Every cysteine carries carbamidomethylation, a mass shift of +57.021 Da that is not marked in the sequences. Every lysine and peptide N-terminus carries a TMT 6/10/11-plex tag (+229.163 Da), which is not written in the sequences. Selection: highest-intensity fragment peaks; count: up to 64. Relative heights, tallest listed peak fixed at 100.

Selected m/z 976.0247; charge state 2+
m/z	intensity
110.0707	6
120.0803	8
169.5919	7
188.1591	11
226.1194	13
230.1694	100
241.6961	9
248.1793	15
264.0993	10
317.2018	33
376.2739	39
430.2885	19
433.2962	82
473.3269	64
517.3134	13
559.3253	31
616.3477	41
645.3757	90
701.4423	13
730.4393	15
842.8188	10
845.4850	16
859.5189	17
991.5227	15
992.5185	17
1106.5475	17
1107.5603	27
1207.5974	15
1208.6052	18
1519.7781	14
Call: SLEGIFDDTVPDGK
Posterior probability: 99%
Molecular formula: C81[13C]8H141N17[15N]2O29 | Theoretical neutral mass: 1950.0352 Da | Explained intensity: 69% | Cleavages seen: 10 of 13 | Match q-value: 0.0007 | Source protein: Rho guanine nucleotide exchange factor TIAM1 (Tiam1, Q60610) | Species: Mus musculus
Peak annotations:
230.17,whole tag
645.38,y4
433.30,y2
616.35,b4
376.27,y1
317.20,b1
559.33,b3
430.29,b2
1208.61,b9 isotope
1106.55,b8
992.52,b7 isotope
845.49,y6
1207.60,b9
991.52,b7
120.08,imm F

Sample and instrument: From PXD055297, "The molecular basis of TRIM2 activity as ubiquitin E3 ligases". Organisms in this study: Homo sapiens and Mus musculus. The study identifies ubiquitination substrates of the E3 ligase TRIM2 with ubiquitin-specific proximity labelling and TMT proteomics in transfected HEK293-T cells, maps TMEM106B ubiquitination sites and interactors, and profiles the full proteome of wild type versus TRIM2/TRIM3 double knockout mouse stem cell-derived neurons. The proteins had been digested by trypsin. The fragments were produced by HCD.